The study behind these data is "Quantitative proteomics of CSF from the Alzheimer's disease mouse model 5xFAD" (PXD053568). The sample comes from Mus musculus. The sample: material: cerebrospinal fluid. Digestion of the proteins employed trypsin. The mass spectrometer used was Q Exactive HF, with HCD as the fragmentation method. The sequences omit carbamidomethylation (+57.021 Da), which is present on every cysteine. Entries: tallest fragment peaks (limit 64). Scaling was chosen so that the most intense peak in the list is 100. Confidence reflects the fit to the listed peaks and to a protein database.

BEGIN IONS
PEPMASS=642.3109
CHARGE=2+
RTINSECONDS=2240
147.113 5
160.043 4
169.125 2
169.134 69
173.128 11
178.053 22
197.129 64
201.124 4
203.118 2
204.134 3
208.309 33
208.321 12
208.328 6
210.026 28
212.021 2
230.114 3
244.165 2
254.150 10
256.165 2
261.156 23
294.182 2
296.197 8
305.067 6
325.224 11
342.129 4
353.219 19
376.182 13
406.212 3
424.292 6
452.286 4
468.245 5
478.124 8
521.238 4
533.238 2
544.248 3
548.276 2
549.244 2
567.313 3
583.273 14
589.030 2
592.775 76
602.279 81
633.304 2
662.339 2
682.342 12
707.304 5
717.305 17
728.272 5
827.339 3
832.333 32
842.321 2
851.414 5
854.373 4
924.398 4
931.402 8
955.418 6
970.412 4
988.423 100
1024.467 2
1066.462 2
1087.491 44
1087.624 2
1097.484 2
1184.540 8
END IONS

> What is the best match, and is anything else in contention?
VPVGVDDPEDGGK (99%)

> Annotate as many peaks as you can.
988.423 is y10, 602.279 is y6, 592.775 is y12^2+, 169.134 is a2, 197.129 is b2, 1087.491 is y11, 832.333 is y8, 261.156 is y3, 353.219 is b4, 717.305 is y7, 583.273 is int(PVGVDD), 376.182 is y4, 682.342 is b7, 325.224 is a4, 254.150 is int(PVG), 1184.540 is y12, 931.402 is y9, 296.197 is b3, 424.292 is a5, 468.245 is int(PVGVD), 147.113 is y1, 342.129 is int(DPE), 452.286 is b5, 970.412 is y10-18, 544.248 is y11^2+, 567.313 is b6, 204.134 is y2, 256.165 is int(VGV), 633.304 is p-18^2+